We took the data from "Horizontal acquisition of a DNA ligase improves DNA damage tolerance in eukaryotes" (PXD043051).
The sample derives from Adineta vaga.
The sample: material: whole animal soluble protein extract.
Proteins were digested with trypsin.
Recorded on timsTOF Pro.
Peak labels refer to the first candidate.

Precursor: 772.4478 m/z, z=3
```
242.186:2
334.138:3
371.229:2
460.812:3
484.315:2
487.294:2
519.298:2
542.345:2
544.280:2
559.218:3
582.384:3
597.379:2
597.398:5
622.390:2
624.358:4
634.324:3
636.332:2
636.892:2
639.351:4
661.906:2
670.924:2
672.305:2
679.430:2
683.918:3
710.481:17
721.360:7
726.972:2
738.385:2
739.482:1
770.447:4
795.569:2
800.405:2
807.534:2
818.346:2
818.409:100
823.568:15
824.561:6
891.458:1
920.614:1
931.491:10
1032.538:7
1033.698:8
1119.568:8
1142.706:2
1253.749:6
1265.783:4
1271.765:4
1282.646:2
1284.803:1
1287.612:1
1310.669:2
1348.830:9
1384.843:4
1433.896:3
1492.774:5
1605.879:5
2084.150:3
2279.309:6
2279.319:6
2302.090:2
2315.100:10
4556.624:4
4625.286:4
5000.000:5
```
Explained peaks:
710.481 b6
823.568 b7
1033.698 b9
1119.568 y10
1032.538 y9
1492.774 y13
1605.879 y14
597.398 b5
1265.783 b11-H2O
460.812 b8++
1282.646 y11
738.385 y13-NH3++
795.569 a7
242.186 b2
487.294 internal LPIY
371.229 b3
484.315 b4
739.482 b13-H2O++
920.614 b8
Best hit: IKELIILPIYSVLPSDM[Oxidation]QVK
Estimated confidence: firm
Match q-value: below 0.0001
Stretches of unproven order: I1-K2, V12-K20